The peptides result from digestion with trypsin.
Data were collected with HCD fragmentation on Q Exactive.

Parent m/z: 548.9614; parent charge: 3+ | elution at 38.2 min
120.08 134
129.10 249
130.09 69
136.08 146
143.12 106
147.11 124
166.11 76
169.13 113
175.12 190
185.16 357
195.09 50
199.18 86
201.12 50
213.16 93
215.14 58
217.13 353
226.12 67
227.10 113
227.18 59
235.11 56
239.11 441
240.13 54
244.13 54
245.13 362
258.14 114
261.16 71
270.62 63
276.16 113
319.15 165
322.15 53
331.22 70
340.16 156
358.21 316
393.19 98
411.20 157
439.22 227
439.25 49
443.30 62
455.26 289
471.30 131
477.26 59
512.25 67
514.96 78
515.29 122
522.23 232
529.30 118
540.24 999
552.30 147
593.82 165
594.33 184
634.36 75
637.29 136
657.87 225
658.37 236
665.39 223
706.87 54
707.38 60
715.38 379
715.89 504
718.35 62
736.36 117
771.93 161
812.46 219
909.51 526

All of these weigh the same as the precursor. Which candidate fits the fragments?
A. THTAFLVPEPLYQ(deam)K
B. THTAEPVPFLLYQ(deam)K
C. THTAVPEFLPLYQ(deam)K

B; THTAEPVPFLLYQ(deam)K. Matched ions (b and y): 7 for A, 16 for B and 10 for C.

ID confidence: 0.99
Peak assignments: 540.24 [b5] | 909.51 [y7] | 239.11 [b2] | 245.13 [int. PF] | 217.13 [int. PF-28] | 358.21 [int. PFL] | 455.26 [y7^2] | 129.10 [y1-18] | 522.23 [b5-18] | 439.22 [y3] | 665.39 [y5] | 812.46 [y6] | 319.15 [b6^2] | 411.20 [b4] | 340.16 [b3] | 552.30 [y4] | 136.08 [Imm-Y] | 637.29 [b6] | 120.08 [Imm-F] | 471.30 [int. PFLL] | 147.11 [y1] | 736.36 [b7] | 258.14 [y2-18] | 227.10 [int. EP] | 276.16 [y2] | 393.19 [b4-18] | 199.18 [int. LL-28] | 634.36 [int. PFLLY] | 261.16 [int. FL] | 130.09 [y1-17] | 512.25 [a5] | 270.62 [b5^2] | 718.35 [b7-18] | 227.18 [int. LL] | 322.15 [b3-18]